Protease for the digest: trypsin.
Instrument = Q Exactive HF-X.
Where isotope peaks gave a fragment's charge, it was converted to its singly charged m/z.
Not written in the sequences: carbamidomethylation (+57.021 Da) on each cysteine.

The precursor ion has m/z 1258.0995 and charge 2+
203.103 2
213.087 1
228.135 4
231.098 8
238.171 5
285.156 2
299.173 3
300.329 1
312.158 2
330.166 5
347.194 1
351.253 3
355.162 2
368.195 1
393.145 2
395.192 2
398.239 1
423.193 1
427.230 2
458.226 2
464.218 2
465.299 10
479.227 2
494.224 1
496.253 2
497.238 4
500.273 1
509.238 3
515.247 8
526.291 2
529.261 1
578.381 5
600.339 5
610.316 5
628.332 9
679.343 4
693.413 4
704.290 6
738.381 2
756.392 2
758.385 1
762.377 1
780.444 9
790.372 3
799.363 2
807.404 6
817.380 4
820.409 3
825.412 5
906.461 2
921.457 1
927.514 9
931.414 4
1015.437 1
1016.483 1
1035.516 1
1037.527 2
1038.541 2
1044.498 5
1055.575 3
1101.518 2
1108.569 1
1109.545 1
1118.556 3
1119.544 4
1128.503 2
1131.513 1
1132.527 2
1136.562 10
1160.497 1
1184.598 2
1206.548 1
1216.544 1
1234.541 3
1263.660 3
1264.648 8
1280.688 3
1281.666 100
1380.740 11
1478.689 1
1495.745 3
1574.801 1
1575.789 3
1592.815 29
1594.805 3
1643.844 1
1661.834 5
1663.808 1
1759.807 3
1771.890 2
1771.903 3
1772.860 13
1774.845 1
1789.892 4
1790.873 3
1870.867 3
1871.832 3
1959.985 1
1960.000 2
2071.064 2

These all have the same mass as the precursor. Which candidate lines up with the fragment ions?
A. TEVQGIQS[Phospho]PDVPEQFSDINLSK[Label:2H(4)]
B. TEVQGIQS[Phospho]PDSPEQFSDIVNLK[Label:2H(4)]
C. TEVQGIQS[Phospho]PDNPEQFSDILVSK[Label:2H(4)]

Choice A, TEVQGIQS[Phospho]PDVPEQFSDINLSK[Label:2H(4)]. Matched b and y ion counts: 21 for A, 10 for B and 11 for C.

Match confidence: 99%
Peak assignments: 203.10 -> a2 | 213.09 -> b2-H2O | 228.14 -> internal-VQ | 231.10 -> b2 | 238.17 -> y2 | 285.16 -> internal-VQG | 299.17 -> internal-QGI | 312.16 -> b3-H2O | 330.17 -> b3 | 351.25 -> y3 | 355.16 -> internal-PEQ | 398.24 -> internal-VQGI | 427.23 -> internal-QGIQ | 458.23 -> b4 | 465.30 -> y4 | 497.24 -> b5-H2O | 515.25 -> b5 | 578.38 -> y5 | 600.34 -> a6 | 610.32 -> b6-H2O | 628.33 -> b6 | 693.41 -> y6 | 704.29 -> internal-PEQFSD | 738.38 -> b7-H2O | 756.39 -> b7 | 780.44 -> y7 | 825.41 -> b8-H3PO4 | 927.51 -> y8 | 1038.54 -> y9-NH3 | 1055.58 -> y9 | 1136.56 -> b11-H3PO4 | 1184.60 -> y10 | 1206.55 -> a11 | 1216.54 -> b11-H2O | 1234.54 -> b11 | 1263.66 -> y11-H2O | 1264.65 -> y11-NH3 | 1281.67 -> y11 | 1380.74 -> y12 | 1495.75 -> y13 | 1574.80 -> y14-H2O | 1575.79 -> y14-NH3 | 1592.82 -> y14 | 1661.83 -> y15-H3PO4 | 1759.81 -> y15 | 1789.89 -> y16-H3PO4 | 1870.87 -> y16-NH3 | 1960.00 -> y18-H3PO4